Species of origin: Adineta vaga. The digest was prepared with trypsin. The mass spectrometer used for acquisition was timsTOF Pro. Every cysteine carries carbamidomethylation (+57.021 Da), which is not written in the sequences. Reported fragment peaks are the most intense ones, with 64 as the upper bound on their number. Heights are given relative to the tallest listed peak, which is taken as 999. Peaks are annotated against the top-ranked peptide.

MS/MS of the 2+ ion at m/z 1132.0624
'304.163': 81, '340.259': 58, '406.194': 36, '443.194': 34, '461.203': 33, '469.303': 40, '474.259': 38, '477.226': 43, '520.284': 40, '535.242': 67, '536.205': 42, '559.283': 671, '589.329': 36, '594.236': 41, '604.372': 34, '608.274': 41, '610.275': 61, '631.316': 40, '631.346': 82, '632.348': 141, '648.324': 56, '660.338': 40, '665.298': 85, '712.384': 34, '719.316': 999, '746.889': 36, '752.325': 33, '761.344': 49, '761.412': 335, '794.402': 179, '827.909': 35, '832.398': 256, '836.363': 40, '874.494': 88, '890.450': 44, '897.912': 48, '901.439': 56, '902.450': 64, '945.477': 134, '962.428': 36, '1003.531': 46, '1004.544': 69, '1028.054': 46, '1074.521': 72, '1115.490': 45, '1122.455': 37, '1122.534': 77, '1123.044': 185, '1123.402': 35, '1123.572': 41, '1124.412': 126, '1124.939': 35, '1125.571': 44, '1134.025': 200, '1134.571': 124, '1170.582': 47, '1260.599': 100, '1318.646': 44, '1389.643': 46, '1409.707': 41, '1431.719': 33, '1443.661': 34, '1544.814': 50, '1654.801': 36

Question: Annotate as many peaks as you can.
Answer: 340.259 [b3], 406.194 [int. LEY], 469.303 [b4], 535.242 [int. LEYE], 559.283 [y5], 719.316 [y6], 761.412 [b6], 832.398 [y7], 874.494 [b7], 897.912 [y15++], 945.477 [y8], 962.428 [y16++], 1003.531 [b8], 1074.521 [y9], 1123.044 [parent-H2O++], 1260.599 [y11], 1318.646 [b11], 1389.643 [y12], 1431.719 [b12], 1544.814 [b13]

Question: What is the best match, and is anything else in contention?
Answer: ILLEYEIEEGELICPETGR - high

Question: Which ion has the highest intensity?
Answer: The annotation at m/z 719.316 is y6, which stands for the last 6 residues (CPETGR), charge 1+.

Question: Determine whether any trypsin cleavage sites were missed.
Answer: Count: 0.

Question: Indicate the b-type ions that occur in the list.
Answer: b3, b4, b6, b7, b8, b11, b12 and b13.